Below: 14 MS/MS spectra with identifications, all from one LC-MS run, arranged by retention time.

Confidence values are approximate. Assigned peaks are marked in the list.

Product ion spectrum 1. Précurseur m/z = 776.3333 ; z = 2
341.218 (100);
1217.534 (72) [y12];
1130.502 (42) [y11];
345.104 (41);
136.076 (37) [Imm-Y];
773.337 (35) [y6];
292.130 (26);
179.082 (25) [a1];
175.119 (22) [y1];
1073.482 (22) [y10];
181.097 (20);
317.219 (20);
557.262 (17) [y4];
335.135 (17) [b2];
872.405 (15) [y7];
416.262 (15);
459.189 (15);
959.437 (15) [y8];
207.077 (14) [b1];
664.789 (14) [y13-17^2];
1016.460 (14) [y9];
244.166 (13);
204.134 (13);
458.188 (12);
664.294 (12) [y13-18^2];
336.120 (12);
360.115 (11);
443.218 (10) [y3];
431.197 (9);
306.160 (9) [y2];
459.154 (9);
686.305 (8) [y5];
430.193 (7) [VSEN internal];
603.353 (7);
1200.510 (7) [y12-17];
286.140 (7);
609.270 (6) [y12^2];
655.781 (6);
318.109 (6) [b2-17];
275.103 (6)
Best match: [Carbamyl]-YQSGGGSVSENHMR
Confidence: near certain
Other possibilities: none in contention
Elemental formula: C61H94N22O24S | Intensity explained: 56%

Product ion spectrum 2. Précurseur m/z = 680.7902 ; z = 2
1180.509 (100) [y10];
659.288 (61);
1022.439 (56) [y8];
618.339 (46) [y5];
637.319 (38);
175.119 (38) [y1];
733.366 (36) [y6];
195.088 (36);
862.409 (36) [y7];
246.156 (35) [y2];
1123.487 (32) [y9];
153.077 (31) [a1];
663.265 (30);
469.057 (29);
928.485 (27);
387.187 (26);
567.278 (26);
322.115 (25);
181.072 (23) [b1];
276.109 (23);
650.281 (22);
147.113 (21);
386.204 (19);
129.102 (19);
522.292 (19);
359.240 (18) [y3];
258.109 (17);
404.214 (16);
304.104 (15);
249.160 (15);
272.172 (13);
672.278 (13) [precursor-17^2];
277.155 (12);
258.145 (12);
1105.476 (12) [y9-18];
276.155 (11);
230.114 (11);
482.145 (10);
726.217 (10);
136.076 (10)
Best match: [Carbamyl]-HGTC[Carbamidomethyl]EDC[Carbamidomethyl]VLAR
Confidence: near certain
Other possibilities: none in contention
Elemental formula: C52H85N19O20S2 | Intensity explained: 45%

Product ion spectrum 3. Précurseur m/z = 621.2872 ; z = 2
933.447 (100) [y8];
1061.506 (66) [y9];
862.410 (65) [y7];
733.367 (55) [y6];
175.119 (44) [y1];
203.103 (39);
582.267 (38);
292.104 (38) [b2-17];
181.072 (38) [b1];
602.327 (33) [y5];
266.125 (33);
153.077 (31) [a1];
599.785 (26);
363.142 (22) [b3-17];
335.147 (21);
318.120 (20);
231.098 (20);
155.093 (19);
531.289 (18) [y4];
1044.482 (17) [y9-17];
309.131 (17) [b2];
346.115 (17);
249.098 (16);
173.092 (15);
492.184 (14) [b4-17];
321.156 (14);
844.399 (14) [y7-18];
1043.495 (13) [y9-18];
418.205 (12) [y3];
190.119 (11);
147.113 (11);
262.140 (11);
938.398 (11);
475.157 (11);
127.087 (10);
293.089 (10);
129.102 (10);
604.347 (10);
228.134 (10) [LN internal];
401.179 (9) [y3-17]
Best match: [Carbamyl]-HQAEMALNER
Confidence: near certain
Other possibilities: none in contention
Elemental formula: C49H80N18O18S | Intensity explained: 62%

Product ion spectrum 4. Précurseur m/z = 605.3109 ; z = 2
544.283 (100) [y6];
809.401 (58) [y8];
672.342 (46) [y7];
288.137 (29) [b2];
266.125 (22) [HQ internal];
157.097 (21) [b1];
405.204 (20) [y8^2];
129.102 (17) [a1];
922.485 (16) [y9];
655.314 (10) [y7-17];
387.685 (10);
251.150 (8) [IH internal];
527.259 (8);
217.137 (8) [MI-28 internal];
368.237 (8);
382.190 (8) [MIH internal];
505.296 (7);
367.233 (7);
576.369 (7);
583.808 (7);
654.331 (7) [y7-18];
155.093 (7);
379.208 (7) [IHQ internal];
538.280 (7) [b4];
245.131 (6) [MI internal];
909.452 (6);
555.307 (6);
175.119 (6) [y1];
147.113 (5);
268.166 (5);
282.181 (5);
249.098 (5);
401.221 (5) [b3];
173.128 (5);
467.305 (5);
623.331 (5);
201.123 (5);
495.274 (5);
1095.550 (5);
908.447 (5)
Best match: [Carbamyl]-IMIHQPSGGAR
Confidence: near certain
Other possibilities: none in contention
Elemental formula: C50H84N18O15S | Intensity explained: 76%

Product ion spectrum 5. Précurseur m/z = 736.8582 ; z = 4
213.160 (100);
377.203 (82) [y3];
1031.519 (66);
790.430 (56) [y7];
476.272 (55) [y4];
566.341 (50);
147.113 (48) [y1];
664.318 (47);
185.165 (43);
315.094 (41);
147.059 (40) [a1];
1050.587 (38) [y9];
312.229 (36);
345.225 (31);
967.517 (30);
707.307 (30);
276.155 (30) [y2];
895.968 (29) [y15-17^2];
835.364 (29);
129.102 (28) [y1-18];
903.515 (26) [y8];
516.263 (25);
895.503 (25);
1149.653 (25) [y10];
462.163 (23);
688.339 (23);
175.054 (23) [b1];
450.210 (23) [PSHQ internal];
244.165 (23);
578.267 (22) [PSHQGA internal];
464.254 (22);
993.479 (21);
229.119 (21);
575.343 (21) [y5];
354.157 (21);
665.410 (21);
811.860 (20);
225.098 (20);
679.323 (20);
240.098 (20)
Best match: [Carbamyl]-MPSHQGAEQQQQQHHVFISQVVTEK
Confidence: very likely
Other possibilities: none in contention
Elemental formula: C125H194N40O41S | Intensity explained: 40%

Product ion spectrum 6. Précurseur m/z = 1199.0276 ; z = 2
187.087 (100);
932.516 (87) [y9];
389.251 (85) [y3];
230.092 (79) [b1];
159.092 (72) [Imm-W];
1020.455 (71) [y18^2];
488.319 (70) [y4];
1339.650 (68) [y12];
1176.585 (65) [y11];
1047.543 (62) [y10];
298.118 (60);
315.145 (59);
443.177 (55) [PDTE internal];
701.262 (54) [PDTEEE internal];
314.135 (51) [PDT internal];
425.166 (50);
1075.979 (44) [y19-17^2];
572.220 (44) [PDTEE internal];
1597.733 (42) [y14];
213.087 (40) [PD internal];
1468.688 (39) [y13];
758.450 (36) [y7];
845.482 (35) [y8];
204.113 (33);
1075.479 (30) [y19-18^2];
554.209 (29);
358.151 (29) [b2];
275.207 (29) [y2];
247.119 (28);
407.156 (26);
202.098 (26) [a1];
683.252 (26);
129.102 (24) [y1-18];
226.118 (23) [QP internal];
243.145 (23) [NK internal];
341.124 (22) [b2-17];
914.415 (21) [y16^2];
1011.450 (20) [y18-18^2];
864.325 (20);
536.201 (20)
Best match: [Carbamyl]-WQPDTEEEYEDSSGNVVNKK
Confidence: near certain
Other possibilities: none in contention
Elemental formula: C101H149N27O41 | Intensity explained: 75%

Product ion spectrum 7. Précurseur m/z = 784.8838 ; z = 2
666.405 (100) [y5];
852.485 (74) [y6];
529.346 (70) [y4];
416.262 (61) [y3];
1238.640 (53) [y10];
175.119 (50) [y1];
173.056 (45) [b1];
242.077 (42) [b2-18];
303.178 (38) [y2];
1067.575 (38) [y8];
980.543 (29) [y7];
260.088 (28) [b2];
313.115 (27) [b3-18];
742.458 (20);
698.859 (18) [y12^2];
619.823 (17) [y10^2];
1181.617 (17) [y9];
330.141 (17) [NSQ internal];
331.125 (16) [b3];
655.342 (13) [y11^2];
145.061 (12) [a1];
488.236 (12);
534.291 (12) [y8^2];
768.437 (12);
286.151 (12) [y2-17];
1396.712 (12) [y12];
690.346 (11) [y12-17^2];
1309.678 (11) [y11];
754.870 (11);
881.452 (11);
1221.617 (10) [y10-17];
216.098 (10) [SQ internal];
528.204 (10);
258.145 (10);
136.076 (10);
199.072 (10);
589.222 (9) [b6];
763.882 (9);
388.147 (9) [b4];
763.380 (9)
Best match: [Carbamyl]-ESAGNSQWHLLQR
Confidence: near certain
Other possibilities: none in contention
Elemental formula: C66H101N23O22 | Intensity explained: 87%

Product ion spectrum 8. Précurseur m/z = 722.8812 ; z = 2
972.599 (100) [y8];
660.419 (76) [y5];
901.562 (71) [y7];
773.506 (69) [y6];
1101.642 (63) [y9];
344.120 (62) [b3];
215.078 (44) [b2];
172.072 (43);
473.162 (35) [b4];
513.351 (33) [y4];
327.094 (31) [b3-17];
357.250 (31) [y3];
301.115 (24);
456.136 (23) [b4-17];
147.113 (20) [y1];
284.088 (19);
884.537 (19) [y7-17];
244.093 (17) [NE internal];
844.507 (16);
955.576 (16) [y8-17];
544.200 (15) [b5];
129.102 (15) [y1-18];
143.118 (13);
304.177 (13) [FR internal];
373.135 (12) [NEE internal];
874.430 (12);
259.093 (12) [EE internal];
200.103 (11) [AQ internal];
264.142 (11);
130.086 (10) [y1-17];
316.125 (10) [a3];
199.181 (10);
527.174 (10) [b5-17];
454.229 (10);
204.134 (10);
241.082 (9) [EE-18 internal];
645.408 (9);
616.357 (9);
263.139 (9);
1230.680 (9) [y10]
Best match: [Carbamyl]-GNEEAQIFRPLK
Confidence: near certain
Other possibilities: none in contention
Elemental formula: C63H101N19O20 | Intensity explained: 81%

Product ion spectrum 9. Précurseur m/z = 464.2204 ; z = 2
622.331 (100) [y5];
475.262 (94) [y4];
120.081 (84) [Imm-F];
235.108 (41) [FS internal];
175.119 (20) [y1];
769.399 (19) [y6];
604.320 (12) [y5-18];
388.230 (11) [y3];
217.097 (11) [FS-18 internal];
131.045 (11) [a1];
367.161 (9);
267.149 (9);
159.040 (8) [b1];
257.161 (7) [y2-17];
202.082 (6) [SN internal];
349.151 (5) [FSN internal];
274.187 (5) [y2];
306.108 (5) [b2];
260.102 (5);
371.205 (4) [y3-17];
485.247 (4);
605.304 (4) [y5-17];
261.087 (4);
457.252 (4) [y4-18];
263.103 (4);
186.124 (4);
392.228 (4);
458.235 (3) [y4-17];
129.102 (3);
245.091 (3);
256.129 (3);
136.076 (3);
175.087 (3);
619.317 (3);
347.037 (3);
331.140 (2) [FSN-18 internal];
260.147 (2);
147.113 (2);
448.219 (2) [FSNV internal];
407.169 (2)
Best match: [Carbamyl]-DFFSNVR
Confidence: near certain
Other possibilities: none in contention
Elemental formula: C41H58N12O13 | Intensity explained: 87%

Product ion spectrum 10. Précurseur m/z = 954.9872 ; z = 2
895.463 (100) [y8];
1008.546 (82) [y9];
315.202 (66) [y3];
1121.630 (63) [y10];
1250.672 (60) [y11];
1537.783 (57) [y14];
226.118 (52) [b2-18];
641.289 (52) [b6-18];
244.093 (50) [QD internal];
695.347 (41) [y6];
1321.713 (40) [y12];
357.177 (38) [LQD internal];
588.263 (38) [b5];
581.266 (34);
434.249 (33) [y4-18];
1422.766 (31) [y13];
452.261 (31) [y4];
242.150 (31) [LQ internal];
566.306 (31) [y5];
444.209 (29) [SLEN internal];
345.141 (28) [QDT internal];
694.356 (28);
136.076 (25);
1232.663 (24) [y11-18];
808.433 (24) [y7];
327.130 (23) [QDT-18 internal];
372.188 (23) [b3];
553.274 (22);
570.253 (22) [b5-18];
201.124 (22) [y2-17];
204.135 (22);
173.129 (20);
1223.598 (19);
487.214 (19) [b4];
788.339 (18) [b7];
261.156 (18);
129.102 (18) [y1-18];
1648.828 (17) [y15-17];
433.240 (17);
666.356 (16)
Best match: [Carbamyl]-SLQDTAELLSLENHPAK
Confidence: near certain
Other possibilities: none in contention
Elemental formula: C81H133N23O30 | Intensity explained: 84%

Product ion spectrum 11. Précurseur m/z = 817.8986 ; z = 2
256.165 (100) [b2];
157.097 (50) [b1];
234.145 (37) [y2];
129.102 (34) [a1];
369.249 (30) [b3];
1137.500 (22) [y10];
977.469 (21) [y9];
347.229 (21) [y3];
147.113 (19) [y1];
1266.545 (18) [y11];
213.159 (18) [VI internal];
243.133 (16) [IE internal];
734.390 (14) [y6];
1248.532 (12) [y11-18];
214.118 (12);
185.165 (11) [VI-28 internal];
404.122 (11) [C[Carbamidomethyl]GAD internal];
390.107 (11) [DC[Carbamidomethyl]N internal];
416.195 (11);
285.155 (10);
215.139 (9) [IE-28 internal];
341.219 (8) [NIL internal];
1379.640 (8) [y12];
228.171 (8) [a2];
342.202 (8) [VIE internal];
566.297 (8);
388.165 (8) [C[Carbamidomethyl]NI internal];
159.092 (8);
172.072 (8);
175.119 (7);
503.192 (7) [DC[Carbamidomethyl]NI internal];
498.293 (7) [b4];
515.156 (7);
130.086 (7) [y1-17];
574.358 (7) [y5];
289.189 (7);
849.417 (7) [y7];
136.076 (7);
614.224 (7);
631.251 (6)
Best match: [Carbamyl]-LVIEC[Carbamidomethyl]GADC[Carbamidomethyl]NILSK
Confidence: near certain
Other possibilities: none in contention
Elemental formula: C67H115N19O24S2 | Intensity explained: 85%

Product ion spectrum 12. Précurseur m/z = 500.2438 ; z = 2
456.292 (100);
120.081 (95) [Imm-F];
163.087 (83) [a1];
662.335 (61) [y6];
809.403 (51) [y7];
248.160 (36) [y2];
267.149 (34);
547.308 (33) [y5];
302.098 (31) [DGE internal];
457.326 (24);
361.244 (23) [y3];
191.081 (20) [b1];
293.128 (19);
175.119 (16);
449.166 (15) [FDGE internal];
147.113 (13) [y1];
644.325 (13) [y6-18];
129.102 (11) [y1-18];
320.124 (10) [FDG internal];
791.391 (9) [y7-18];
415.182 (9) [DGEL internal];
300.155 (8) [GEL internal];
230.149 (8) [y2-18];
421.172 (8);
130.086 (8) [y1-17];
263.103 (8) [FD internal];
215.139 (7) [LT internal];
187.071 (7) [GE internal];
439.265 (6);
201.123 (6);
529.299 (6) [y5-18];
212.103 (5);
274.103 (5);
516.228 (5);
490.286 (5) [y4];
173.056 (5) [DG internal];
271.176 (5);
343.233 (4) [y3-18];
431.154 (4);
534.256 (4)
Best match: [Carbamyl]-FFDGELTK
Confidence: near certain
Other possibilities: none in contention
Elemental formula: C46H66N10O15 | Intensity explained: 71%

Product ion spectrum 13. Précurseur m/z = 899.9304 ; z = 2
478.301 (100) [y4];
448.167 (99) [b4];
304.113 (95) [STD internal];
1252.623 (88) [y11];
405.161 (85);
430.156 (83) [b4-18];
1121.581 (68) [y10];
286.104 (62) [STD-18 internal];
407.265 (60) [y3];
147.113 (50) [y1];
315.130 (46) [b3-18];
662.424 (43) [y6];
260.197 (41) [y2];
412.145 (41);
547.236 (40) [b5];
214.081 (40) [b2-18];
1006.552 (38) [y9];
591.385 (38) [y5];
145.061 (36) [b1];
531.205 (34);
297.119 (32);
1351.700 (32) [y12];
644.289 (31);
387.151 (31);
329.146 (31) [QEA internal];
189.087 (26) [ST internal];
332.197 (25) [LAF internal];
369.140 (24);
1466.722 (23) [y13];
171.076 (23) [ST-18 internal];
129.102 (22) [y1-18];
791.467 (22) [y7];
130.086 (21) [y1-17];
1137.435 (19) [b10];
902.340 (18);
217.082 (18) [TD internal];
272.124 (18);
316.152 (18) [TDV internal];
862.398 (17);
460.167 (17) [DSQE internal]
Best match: [Carbamyl]-TSTDVMDSQEALAFLK
Confidence: near certain
Other possibilities: none in contention
Elemental formula: C76H123N19O29S | Intensity explained: 80%

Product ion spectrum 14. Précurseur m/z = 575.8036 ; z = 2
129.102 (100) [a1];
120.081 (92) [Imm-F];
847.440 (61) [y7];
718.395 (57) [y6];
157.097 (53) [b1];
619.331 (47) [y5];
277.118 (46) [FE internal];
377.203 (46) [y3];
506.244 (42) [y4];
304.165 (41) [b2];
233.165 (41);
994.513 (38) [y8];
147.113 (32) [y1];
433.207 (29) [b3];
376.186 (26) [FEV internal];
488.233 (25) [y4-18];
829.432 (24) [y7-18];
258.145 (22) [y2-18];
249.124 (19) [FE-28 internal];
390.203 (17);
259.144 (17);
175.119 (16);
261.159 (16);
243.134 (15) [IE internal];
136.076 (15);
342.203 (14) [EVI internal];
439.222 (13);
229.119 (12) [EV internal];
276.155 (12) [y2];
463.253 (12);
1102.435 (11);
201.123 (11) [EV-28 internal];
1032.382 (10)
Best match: [Carbamyl]-LFEVIETEK
Confidence: near certain
Other possibilities: none in contention
Elemental formula: C52H83N11O18 | Intensity explained: 84%

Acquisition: Species of origin: Homo sapiens. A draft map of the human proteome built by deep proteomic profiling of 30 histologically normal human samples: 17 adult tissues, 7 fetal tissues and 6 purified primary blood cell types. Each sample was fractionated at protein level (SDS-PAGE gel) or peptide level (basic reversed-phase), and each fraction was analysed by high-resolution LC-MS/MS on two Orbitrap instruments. The sample: clinical group: histologically normal; time: adult; material: CD4+ T cells; extract: basic reversed-phase peptide fractionation; method: basic reversed-phase fractionation, LTQ Orbitrap Elite; fraction: 08. Digestion enzyme: trypsin. The fragments were produced by HCD.